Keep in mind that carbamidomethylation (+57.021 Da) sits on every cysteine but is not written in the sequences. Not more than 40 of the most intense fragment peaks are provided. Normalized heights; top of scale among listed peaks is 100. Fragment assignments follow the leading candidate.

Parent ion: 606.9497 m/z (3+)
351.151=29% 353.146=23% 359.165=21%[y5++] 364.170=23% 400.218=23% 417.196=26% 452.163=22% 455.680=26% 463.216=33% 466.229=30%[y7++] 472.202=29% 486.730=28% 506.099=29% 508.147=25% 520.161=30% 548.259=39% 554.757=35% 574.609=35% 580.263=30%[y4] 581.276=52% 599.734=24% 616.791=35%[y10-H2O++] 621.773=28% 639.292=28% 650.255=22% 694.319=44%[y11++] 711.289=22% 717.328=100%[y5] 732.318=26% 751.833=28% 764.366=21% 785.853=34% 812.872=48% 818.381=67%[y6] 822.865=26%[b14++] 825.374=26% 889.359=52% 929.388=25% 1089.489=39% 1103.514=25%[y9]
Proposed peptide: LGM[Oxidation]NHFGDLTHEEFR
Certainty: probable, 90%
Formula: C79H115N23O25S
Calculated monoisotopic mass: 1817.8155 Da
Error: +6.5 ppm
Explained intensity: 29%
Backbone bonds with an ion: 7 of 14
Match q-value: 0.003
Source protein: Cathepsin L1-like (LOC113078901, A0A6P6NEI9)
Position in protein: 104-118
Measured neutral mass: 1817.827 Da

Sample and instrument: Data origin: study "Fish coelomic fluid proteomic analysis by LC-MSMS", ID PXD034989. Digestion: trypsin. These spectra were measured on timsTOF Pro.